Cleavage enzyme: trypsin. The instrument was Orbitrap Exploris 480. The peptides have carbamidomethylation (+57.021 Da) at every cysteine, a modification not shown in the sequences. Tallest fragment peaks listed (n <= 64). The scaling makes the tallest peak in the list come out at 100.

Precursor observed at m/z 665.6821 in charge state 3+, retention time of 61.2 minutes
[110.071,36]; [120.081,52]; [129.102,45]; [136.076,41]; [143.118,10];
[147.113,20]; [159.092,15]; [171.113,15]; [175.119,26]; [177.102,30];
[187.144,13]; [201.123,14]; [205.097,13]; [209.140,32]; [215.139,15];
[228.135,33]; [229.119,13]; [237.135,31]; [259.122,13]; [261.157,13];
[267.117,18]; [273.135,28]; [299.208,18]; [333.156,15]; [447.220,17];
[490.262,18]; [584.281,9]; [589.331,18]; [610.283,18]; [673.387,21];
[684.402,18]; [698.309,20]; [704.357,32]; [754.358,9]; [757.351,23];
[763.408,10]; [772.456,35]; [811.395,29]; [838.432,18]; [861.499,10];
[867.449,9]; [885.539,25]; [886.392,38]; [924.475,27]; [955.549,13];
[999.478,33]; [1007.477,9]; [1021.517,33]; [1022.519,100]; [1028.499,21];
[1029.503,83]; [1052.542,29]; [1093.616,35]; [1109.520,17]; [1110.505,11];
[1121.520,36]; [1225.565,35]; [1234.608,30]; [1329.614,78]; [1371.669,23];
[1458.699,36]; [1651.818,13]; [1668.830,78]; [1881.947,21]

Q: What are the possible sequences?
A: IGGVPISHLNEDQLAEFR, probability 0.99

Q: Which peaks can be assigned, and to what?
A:
175.12  y1+
763.41  y6+
1007.48  y8+
1121.52  y9+
1234.61  y10+
1371.67  y11+
1458.70  y12+
1668.83  y14+
1881.95  y17+
171.11  b2+
228.14  b3+
1651.82  y14-NH3+
143.12  a2+
110.07  imm H
120.08  imm F

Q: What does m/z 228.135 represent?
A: m/z 228.135, ion b3+, the first 3 residues (IGG), charge 1+.